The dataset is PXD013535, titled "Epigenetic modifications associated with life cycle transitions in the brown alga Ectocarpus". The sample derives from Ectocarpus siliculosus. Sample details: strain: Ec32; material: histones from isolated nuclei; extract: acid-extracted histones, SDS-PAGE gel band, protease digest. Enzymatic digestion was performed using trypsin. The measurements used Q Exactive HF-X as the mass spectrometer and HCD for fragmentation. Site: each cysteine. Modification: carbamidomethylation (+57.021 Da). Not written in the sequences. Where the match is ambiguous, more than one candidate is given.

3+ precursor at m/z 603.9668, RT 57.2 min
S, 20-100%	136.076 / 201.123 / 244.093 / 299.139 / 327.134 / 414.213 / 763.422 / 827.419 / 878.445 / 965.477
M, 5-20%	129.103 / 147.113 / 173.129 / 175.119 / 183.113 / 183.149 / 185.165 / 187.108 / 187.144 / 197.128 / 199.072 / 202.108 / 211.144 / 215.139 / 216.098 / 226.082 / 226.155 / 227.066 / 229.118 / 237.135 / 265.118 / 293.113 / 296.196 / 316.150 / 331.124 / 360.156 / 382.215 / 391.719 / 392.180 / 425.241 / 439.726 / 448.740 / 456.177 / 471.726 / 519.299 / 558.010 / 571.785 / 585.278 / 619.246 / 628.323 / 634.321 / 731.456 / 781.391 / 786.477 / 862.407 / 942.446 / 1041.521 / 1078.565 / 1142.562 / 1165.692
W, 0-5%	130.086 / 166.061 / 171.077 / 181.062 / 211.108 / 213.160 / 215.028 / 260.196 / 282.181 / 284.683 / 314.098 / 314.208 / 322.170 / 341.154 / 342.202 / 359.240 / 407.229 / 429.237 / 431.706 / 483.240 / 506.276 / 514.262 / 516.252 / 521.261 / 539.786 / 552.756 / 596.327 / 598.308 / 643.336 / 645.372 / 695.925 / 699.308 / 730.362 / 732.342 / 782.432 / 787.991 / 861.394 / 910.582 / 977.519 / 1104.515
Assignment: YYEVITVDPSHM[+15.9949]AIR - firm
Chemical formula: C81H124N20O25S
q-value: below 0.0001
Organism: Ectocarpus siliculosus
Residues the ladder does not order: A13-I14
What each peak is:
| m/z | ion |
|---|---|
| 175.119 | y1 |
| 359.240 | y3 |
| 506.276 | y4 |
| 643.336 | y5 |
| 322.170 | y5(2+) |
| 730.362 | y6 |
| 827.419 | y7 |
| 414.213 | y7(2+) |
| 942.446 | y8 |
| 471.726 | y8(2+) |
| 1041.521 | y9 |
| 521.261 | y9(2+) |
| 1142.562 | y10 |
| 571.785 | y10(2+) |
| 628.323 | y11(2+) |
| 327.134 | b2 |
| 456.177 | b3 |
| 763.422 | y7-CH4SO |
| 382.215 | y7-CH4SO(2+) |
| 439.726 | y8-CH4SO(2+) |
| 977.519 | y9-CH4SO |
| 1078.565 | y10-CH4SO |
| 539.786 | y10-CH4SO(2+) |
| 596.327 | y11-CH4SO(2+) |
| 299.139 | a2 |
| 296.196 | int(VIT-H2O) |
| 314.208 | int(VIT) |
| 316.150 | int(TVD) |
| 342.202 | int(EVI) |
| 392.180 | int(YEV) |
| 429.237 | int(ITVD) |
| 136.076 | imm(Y) |
Likely co-fragmented peptide: NESPFDMQIK (2+, m/z 604.79): y1 147.113, b2 244.093, y2 260.196, b3 331.124, y4 519.299, y5 634.321, y6 781.391, y7 878.445, y8 965.477